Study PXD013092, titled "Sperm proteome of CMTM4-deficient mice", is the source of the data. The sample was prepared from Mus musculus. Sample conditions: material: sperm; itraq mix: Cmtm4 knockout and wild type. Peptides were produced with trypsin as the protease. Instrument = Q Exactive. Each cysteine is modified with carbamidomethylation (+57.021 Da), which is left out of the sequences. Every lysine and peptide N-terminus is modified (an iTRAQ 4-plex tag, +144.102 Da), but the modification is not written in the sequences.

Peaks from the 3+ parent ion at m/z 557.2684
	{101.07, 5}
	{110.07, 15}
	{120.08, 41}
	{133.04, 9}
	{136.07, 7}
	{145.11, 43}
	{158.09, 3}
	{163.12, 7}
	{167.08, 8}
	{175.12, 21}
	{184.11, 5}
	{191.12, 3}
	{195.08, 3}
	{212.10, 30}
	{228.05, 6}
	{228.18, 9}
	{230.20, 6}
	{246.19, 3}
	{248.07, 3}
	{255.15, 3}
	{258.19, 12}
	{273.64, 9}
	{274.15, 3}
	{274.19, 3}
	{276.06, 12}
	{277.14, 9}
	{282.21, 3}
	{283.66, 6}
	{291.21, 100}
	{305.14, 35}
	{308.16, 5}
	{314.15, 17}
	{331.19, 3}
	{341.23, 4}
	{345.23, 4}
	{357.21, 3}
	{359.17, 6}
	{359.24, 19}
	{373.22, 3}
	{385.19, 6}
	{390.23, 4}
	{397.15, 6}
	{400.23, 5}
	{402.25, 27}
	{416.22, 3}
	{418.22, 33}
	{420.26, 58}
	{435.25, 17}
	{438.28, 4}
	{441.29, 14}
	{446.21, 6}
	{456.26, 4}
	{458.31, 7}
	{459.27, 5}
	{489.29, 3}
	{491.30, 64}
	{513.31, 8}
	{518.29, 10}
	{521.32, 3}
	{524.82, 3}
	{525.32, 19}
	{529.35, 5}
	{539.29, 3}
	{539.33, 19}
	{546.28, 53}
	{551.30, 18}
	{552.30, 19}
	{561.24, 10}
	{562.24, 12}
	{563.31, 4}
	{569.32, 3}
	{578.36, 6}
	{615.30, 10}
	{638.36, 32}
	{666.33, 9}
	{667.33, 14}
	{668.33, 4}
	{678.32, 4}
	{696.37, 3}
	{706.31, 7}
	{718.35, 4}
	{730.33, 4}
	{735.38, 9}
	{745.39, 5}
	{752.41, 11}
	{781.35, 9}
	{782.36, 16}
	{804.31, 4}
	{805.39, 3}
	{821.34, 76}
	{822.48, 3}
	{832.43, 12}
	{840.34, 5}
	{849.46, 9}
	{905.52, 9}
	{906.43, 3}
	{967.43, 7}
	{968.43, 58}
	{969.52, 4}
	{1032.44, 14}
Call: CLQCDPNFAEK
Confidence: 0.99
PTMs: only the fixed ones
Formula: C65[13C]6H112N18[15N]2O22S2
Theoretical neutral mass: 1668.7843 Da
Precursor mass error: -0.6 ppm
Matched intensity: 56%
Bonds covered: 10 of 10
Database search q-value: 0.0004
Cleavage: one end was not made by the enzyme
Fragment ions:
y1	291.21
y2	420.26
y3	491.30
y4	638.36
y5	752.41
y6	849.46
b1	305.14
b2	418.22
b3	546.28
b4	706.31
b5	821.34
b7	1032.44
y1-NH3	274.19
y2-H2O	402.25
y5-NH3	735.38
y6-NH3	832.43
y6-H2O++	416.22
b5-NH3	804.31
a1	277.14
a2	390.23
a3	518.29
a4	678.32
internal-PN-CO	184.11
internal-PN	212.10
internal-CD-CO	248.07
internal-CD	276.06
internal-PNF	359.17
imm Q	101.07
imm F	120.08
imm C(cam)	133.04
tag ion	145.11